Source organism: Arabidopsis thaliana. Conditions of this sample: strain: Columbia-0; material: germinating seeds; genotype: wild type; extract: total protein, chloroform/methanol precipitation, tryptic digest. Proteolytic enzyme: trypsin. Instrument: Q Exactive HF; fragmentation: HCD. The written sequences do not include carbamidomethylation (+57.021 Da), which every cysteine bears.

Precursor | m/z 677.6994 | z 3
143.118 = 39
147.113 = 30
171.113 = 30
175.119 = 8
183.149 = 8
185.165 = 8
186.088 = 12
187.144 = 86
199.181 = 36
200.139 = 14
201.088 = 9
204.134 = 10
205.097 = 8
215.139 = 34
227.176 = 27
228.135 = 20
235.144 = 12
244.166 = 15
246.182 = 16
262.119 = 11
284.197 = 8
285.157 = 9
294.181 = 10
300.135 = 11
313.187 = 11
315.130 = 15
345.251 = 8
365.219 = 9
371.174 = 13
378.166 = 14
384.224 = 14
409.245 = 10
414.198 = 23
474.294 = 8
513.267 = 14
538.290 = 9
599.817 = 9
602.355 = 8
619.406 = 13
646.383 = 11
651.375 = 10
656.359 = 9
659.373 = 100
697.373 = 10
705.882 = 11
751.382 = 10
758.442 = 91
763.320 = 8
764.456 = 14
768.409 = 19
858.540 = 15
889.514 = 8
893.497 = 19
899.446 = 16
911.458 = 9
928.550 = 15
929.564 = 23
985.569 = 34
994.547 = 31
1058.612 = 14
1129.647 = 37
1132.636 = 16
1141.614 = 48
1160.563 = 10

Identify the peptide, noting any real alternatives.
AVLNPMAAMFGGIVGQEVVK (prob. 0.99)

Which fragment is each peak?
143.12 a2; 147.11 y1; 171.11 b2; 228.14 int GGI; 246.18 y2; 262.12 int FGG; 284.20 b3; 285.16 int VGQ; 315.13 int GQE; 345.25 y3; 371.17 int PMAA; 414.20 int VGQE; 474.29 y4; 602.36 y5; 659.37 y6; 697.37 b7; 751.38 b8-NH3; 758.44 y7; 768.41 b8; 899.45 b9; 928.55 y9; 985.57 y10; 1132.64 y11; 1160.56 b12

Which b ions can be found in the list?
b2, b3, b7, b8, b9 and b12.

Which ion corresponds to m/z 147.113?
The ion y1 accounts for m/z 147.113: the last residue (K), charge 1+.